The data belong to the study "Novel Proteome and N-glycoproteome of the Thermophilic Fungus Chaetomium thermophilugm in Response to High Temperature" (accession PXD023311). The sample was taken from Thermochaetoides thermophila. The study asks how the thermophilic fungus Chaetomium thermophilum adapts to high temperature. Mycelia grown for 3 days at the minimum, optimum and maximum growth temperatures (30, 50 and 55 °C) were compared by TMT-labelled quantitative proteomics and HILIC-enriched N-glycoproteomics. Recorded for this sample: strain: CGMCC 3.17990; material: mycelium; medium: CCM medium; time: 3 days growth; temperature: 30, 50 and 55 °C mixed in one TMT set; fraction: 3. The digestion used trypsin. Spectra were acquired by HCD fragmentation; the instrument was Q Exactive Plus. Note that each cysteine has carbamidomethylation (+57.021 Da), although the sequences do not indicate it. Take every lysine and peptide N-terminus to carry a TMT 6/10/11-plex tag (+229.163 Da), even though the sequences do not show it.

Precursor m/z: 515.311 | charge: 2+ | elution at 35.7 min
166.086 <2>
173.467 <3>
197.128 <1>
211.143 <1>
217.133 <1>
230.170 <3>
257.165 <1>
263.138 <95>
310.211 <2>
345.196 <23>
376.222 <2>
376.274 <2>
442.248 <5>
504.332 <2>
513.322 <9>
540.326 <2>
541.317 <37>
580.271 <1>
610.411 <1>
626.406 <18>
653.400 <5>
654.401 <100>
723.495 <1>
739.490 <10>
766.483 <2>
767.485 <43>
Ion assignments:
654.401: b4+
263.138: y2+
767.485: b5+
541.317: b3+
345.196: b1+
626.406: a4+
739.490: a5+
513.322: a3+
442.248: b2+
230.170: whole tag
376.222: y3+
310.211: internal PVL
166.086: y1+
197.128: internal PV
211.143: internal LP
Leading candidate: DPVLLPF
How sure: 99%
Could also be: none
Modifications: only the fixed ones | Monoisotopic mass: 1028.6109 Da | Bonds covered: 6 of 6 | Source protein: 1-acyl-sn-glycerol-3-phosphate acyltransferase (CTHT_0070190, G0SHJ0) | Organism: Chaetomium thermophilum | Neutral mass: 1028.607 Da